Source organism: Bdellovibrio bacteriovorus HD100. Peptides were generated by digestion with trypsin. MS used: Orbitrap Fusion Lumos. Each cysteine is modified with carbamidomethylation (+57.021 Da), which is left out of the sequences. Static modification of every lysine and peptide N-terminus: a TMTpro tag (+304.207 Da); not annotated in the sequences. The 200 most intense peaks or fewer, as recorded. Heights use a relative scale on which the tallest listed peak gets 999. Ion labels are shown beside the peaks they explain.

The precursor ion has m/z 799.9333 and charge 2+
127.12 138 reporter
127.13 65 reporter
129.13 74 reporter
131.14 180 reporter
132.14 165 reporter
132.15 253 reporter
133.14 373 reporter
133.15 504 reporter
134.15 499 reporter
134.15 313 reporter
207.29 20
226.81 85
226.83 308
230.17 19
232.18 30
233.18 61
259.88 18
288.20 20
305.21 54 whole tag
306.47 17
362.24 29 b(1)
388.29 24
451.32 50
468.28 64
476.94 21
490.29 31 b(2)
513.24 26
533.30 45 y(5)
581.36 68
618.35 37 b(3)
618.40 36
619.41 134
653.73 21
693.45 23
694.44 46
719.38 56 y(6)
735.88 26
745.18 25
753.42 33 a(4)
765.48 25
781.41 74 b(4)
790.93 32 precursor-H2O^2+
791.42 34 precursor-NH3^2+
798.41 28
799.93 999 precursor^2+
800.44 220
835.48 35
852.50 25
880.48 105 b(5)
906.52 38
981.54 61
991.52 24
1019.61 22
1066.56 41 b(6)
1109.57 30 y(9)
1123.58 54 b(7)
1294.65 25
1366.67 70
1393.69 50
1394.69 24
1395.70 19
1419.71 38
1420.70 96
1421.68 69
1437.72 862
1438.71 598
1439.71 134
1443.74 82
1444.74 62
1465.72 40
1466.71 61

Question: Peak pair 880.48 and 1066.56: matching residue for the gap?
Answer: Gap 186.08: tryptophan (W), residue mass 186.08.

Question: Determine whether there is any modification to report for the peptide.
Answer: Modifications to report: none.

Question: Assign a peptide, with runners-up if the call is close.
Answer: GQQYVWGITSR 0.99

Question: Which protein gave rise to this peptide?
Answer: trypsin (Bd0035, Q6MRP0), residues 236 to 246.

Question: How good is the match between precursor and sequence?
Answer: m/z (calc) = 799.9341; error = -1.1 ppm.